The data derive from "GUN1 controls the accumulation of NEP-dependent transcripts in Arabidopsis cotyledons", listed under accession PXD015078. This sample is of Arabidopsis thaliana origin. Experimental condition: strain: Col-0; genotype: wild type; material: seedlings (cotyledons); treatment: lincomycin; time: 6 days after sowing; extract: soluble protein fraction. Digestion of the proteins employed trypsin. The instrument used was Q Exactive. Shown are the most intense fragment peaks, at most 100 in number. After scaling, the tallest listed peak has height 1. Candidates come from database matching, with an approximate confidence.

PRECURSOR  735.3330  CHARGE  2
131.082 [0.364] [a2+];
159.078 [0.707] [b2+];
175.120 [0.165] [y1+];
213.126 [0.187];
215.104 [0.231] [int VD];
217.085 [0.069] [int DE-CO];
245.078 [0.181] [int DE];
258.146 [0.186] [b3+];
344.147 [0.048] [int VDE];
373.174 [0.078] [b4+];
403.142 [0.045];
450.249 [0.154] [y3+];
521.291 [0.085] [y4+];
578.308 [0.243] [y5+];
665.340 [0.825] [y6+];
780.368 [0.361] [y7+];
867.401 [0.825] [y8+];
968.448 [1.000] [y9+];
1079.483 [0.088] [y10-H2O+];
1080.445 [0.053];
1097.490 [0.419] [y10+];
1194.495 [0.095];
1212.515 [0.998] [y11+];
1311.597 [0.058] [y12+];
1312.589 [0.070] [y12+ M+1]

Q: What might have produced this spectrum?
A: SAVDETSDSGAFQR [99%]

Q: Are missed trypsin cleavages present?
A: No site was missed.

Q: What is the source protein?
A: (thale cress) hypothetical protein (AT9943_LOCUS16128, A0A7G2EZL9), residues 1377 to 1390; number of other genes with the same peptide: 4.

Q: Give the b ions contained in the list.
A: b2, b3 and b4.

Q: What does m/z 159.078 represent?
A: The ion b2+ accounts for m/z 159.078: the first 2 residues (SA), charge 1+.